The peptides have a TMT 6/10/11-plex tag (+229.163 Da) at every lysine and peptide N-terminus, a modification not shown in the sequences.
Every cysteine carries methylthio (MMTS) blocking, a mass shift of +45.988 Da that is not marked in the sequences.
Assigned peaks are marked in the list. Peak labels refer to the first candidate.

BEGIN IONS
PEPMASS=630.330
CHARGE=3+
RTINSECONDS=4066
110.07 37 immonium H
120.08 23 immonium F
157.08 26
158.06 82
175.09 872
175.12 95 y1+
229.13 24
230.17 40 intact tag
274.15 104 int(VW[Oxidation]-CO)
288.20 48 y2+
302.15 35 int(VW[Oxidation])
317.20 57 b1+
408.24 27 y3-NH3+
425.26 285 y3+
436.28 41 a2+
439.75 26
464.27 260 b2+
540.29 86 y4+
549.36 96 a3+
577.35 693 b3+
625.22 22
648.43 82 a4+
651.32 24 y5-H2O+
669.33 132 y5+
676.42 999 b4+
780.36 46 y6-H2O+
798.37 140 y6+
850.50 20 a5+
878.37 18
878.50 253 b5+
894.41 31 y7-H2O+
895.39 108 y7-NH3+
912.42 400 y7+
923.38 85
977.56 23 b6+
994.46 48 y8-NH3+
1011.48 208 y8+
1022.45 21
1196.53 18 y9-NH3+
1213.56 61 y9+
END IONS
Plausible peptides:
* SFLVW[Oxidation]VNEEDHLR, probability 90%
Chemical formula: C83[13C]4H130N21[15N]O25
Monoisotopic mass: 1887.9682 Da
Matched intensity: 79%
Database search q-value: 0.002
Protein match: Creatine kinase M-type (Ckm, P07310)
Organism: Mus musculus
Measured neutral mass: 1887.968 Da

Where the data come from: Species: Mus musculus. Sample details: strain: C57BL/6J; material: quadriceps muscle; extract: TiO2 phosphopeptide enrichment (acetyl-lysine flow-through); sex: female; mixed groups: young, aged, aged + Corylin, pooled reference. For digestion, trypsin was used. The instrument in this experiment was Orbitrap Fusion Lumos.